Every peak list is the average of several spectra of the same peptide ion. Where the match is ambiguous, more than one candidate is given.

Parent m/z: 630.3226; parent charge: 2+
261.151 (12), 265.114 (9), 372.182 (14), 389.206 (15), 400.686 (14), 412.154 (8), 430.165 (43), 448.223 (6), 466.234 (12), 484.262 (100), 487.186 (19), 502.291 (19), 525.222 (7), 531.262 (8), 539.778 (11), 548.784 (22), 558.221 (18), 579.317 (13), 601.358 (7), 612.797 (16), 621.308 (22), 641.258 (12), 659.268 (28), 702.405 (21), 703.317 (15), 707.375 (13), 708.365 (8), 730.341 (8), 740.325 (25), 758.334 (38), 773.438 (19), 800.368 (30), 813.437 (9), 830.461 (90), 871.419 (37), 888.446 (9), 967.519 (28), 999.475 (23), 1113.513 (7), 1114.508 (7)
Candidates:
- YEHGATVLQNK (very high, 99%)
Modifications: none
Elemental formula: C55H86N16O18
Residues whose order the peaks leave open: none
Peak assignments:
261.15  y2
265.11  a2
372.18  y3-NH3
389.21  y3
412.15  b3-H2O
430.17  b3
484.26  y9++
487.19  b4
502.29  y4
539.78  y10-H2O++
548.78  y10++
558.22  b5
601.36  y5
621.31  p-H2O++
641.26  b6-H2O
659.27  b6
702.41  y6
730.34  a7
740.33  b7-H2O
758.33  b7
773.44  y7
813.44  y8-NH3
830.46  y8
871.42  b8
967.52  y9
999.48  b9
1113.51  b10
1114.51  b10 isotope

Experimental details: Sampled organism(s): Zea mays. The fragmentation method was CID.